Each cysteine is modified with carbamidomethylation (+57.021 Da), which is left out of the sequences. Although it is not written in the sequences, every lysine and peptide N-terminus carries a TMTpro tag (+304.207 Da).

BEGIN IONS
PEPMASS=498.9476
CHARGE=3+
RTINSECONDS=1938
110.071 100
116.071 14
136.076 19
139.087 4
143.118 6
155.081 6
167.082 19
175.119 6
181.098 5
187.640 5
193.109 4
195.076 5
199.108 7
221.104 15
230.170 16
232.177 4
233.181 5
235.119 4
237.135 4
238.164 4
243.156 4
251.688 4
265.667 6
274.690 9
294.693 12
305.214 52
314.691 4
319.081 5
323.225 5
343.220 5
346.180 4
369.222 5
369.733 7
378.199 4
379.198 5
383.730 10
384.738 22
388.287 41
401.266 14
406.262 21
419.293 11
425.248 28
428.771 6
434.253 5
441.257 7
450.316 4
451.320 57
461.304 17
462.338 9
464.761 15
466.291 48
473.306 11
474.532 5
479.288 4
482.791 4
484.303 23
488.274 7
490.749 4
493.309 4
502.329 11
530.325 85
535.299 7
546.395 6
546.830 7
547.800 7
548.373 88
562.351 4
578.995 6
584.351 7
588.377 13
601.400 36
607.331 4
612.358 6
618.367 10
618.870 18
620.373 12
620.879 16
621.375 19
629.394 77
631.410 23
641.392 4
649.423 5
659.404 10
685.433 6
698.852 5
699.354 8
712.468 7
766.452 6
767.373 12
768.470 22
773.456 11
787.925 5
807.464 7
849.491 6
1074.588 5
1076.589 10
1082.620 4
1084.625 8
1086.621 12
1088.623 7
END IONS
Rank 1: PQVHT(+79.97)PK
Match probability: 98%
Calculated monoisotopic mass: 1493.8253 Da; Precursor mass error: -2.9 ppm; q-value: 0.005; Protein match: DNA replication licensing factor MCM3 (MCM3, P25205); Residues: 718-724; Measured neutral mass: 1493.821 Da; Residues the ladder does not order: P1-Q2
Peak identities: 110.071: imm H, 237.135: internal VH, 274.690: y2²⁺, 305.214: tag ion, 319.081: internal HT(+79.97), 383.730: b4²⁺, 384.738: y4-H3PO4²⁺, 425.248: b5-H3PO4²⁺, 451.320: y1, 466.291: precursor-H3PO4³⁺, 502.329: a2, 530.325: b2, 548.373: y2, 601.400: a3, 629.394: b3, 631.410: y3-H3PO4, 766.452: b4, 768.470: y4-H3PO4, 849.491: b5-H3PO4

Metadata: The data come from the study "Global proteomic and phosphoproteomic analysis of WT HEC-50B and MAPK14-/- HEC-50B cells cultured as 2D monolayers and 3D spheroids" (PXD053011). Material from Homo sapiens was analysed. Sample details: strain: HEC-50B; material: cells; time: 12 days culture; extract: phosphopeptides (Fe-NTA enrichment); mixed conditions: wild type and MAPK14 knockout, 2D monolayer and 3D spheroid; fraction: 4. Digestion: trypsin. Note that the data were acquired on Orbitrap Exploris 480 with HCD fragmentation.